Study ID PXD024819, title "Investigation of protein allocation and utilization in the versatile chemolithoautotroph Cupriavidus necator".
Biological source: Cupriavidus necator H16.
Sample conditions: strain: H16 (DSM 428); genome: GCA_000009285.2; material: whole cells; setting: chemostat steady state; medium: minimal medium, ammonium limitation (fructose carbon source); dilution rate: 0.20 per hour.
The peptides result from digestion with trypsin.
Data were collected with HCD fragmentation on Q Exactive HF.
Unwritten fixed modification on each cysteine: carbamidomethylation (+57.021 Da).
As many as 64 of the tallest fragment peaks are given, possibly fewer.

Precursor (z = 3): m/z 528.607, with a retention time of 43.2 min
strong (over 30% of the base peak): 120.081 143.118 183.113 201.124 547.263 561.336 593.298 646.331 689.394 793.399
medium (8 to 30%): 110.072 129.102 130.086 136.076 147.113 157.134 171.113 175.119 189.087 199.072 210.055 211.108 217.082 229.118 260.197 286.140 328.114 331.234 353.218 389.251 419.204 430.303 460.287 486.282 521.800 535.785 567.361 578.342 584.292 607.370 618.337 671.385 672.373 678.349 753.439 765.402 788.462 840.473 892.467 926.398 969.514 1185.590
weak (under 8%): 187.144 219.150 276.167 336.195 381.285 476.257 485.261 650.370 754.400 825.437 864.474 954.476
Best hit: EVGIDTESWHVALK [99%]
Modified residues: none | Molecular formula: C71H110N18O23 | Intensity explained: 31% | Backbone bonds with an ion: 12 of 13 | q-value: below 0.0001 | Protein match: PilT/PilU family type 4a pilus ATPase (pilU, Q0K743) | Location: 185-198 | Measured neutral mass: 1582.799 Da | Order not shown by the fragments: E1-V2
Annotated peaks:
- y1, 147.113
- y2, 260.197
- y3, 331.234
- y4, 430.303
- y5, 567.361
- y6, 753.439
- y7, 840.473
- y8, 969.514
- y8²⁺, 485.261
- y9²⁺, 535.785
- y10, 1185.590
- y10²⁺, 593.298
- y12²⁺, 678.349
- b2, 229.118
- b3, 286.140
- y1-H2O, 129.102
- y1-NH3, 130.086
- y8-H2O²⁺, 476.257
- y10-H2O²⁺, 584.292
- b2-H2O, 211.108
- a2, 201.124
- imm. H, 110.072
Probable second peptide in the scan: RFDQVFVQTALTR, 3+, precursor 527.62. Ions: y1 175.119, y2 276.167, y3 389.251, b3 419.204, y4 460.287, b4 547.263, y5 561.336, b5 646.331, y6 689.394, y7 788.462, b6 793.399, b7 892.467